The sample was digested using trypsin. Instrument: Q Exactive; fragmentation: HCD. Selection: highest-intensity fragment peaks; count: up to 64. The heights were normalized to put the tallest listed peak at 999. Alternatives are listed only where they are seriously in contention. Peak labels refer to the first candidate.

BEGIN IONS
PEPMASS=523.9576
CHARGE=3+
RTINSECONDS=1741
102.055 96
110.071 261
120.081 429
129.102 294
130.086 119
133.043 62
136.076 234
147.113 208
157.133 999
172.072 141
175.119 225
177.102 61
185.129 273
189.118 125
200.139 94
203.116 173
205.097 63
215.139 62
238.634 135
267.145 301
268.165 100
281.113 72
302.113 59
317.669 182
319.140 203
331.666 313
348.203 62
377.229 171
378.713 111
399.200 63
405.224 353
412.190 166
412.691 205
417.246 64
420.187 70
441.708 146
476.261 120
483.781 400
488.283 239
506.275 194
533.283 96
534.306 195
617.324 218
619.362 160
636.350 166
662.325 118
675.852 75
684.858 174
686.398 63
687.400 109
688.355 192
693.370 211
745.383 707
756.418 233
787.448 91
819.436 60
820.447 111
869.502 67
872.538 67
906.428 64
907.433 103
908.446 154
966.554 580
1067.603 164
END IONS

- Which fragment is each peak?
  147.113 y1+ +K | 506.275 y4+ +AC[Carbamidomethyl]K | 619.362 y5+ +I | 756.418 y6+ +H | 378.713 y6++ | 869.502 y7+ +L | 966.554 y8+ +P | 483.781 y8++ | 1067.603 y9+ +T | 534.306 y9++ | 636.350 y11++ +GF | 693.370 y12++ +N | 185.129 b2+ +AL | 476.261 b9++ | 129.102 y1-H2O+ | 130.086 y1-NH3+ | 684.858 y12-NH3++ | 157.133 a2+ | 172.072 int. NG | 177.102 int. GF-CO | 205.097 int. GF | 319.140 int. NGF | 348.203 int. PLH | 420.187 int. NGFT | 110.071 imm(H) | 120.081 imm(F) | 133.043 imm(C(cam))

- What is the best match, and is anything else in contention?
  ALNGFTPLHIAC[Carbamidomethyl]KK
Reliability: 0.99

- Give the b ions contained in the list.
  b2 and b9.

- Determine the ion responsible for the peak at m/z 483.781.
  m/z 483.781 is identified as y8++, representing the last 8 residues (PLHIACKK), charge 2+.

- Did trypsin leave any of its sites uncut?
  1; cleavage was missed after K13.

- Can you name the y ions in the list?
  y1, y4, y5, y6, y7, y8, y9, y11 and y12.